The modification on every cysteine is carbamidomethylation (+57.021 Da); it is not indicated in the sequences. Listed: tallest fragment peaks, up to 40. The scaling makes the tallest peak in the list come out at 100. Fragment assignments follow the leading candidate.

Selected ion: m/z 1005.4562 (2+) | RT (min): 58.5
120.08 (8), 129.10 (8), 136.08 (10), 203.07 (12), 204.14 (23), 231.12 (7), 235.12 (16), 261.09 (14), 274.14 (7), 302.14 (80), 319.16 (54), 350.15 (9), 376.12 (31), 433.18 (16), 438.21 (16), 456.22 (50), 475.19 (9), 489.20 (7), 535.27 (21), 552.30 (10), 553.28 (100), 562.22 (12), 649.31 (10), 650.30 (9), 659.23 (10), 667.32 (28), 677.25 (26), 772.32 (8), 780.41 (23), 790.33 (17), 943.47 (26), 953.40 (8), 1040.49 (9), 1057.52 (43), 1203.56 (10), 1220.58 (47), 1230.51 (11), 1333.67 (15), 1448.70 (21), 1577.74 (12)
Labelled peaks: 129.10 (y1-H2O+), 136.08 (immonium Y), 203.07 (b2+), 204.14 (y2+), 231.12 (int(VM)), 235.12 (int(PH)), 261.09 (int(ME)), 274.14 (a3+), 302.14 (b3+), 319.16 (y3+), 350.15 (int(PHN[+0.9840])), 376.12 (int(MED)), 433.18 (b4+), 438.21 (y4-H2O+), 456.22 (y4+), 475.19 (int(DVME)), 489.20 (int(MEDL)), 553.28 (y5+), 562.22 (b5+), 667.32 (y6+), 677.25 (b6+), 772.32 (b7-H2O+), 780.41 (y7+), 790.33 (b7+), 943.47 (y8+), 953.40 (b8+), 1040.49 (y9-NH3+), 1057.52 (y9+), 1203.56 (y10-NH3+), 1220.58 (y10+), 1230.51 (b10+), 1333.67 (y11+), 1448.70 (y12+), 1577.74 (y13+)
Matches:
1. SDVMEDLYNYINPHN[+0.9840]GK (prob. 0.99)
Mods: deamidation on N15; Formula: C87H128N22O31S; Calculated mass: 2008.8837 Da; Mass error: +7.1 ppm; Intensity explained: 92%; Bonds covered: 14 of 16; Source protein: Ribonucleoside-diphosphate reductase large subunit (RRM1, P23921); Location: 95-111; Organism: Homo sapiens; Neutral mass: 2008.898 Da; Residues the ladder does not order: S1-D2, G16-K17

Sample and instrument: This one is from Homo sapiens. Fragmentation by HCD.